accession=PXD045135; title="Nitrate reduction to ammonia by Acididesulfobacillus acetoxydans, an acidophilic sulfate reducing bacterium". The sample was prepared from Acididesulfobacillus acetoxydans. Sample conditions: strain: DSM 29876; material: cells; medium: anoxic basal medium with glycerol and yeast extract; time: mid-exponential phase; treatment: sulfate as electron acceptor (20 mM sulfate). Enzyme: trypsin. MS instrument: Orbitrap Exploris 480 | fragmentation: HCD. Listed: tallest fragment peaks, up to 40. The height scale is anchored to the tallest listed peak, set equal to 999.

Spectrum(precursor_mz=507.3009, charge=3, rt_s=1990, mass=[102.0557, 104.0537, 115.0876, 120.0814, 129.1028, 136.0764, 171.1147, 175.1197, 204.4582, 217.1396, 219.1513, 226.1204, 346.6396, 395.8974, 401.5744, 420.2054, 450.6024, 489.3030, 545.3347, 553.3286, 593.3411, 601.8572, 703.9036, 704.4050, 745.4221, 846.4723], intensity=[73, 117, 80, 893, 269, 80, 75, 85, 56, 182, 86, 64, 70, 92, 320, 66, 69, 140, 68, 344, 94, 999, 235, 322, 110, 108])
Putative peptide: LGFPQLTYGIRVR, 0.99
Modified residues: none
Error: +9.1 ppm
Bonds covered: 6 of 12
Taxon: Acididesulfobacillus acetoxydans
Order not shown by the fragments: L6-V12
Assignments: 120.08 [immonium F], 136.08 [immonium Y], 171.11 [b2], 175.12 [y1], 226.12 [internal PQ], 401.57 [y10 3+], 489.30 [y8 2+], 553.33 [y9 2+], 593.34 [y10-NH3 2+], 601.86 [y10 2+], 703.90 [y12 2+], 704.41 [y12 2+ isotope]